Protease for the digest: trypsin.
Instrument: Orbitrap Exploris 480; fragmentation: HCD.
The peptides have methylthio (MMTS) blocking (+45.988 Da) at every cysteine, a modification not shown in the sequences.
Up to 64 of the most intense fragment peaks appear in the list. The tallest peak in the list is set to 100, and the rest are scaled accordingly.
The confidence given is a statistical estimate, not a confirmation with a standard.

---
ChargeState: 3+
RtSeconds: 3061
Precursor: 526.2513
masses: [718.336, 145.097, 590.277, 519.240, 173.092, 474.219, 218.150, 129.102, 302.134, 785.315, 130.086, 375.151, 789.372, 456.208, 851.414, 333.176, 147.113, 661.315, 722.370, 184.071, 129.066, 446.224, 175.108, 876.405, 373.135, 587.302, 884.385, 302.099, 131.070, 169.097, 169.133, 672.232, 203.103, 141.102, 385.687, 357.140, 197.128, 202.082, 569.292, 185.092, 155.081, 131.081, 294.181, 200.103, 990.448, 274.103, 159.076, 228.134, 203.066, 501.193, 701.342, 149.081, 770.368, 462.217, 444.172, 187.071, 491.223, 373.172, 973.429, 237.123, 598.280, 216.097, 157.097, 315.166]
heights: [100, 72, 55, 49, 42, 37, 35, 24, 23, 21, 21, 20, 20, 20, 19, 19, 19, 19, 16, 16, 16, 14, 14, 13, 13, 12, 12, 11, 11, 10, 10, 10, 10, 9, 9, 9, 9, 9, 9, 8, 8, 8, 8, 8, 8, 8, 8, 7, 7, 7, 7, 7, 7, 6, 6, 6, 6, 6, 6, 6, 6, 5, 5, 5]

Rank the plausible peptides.
1. TASDVINSAGAAGEDAK (confidence 0.99)

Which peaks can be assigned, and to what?
AG internal at 129.066, y1-H2O at 129.102, y1-NH3 at 130.086, AS-CO internal at 131.081, a2 at 145.097, y1 at 147.113, b2-H2O at 155.081, AS internal at 159.076, b2 at 173.092, NS-H2O internal at 184.071, GE internal at 187.071, AGA internal at 200.103, NS internal at 202.082, SD internal at 203.066, SAG internal at 216.097, y2 at 218.150, IN internal at 228.134, ASD internal at 274.103, GED internal at 302.099, SDV internal at 302.134, y3-H2O at 315.166, y3 at 333.176, b4-H2O at 357.140, AGED internal at 373.135, ASDV internal at 373.172, b4 at 375.151, a5 at 446.224, b5-H2O at 456.208, y4 at 462.217, b5 at 474.219, y5 at 519.240, b6-H2O at 569.292, b6 at 587.302, y6 at 590.277, y7 at 661.315, b7 at 701.342, y8 at 718.336, b8-H2O at 770.368, y9 at 789.372, y10 at 876.405, y11-NH3 at 973.429, y11 at 990.448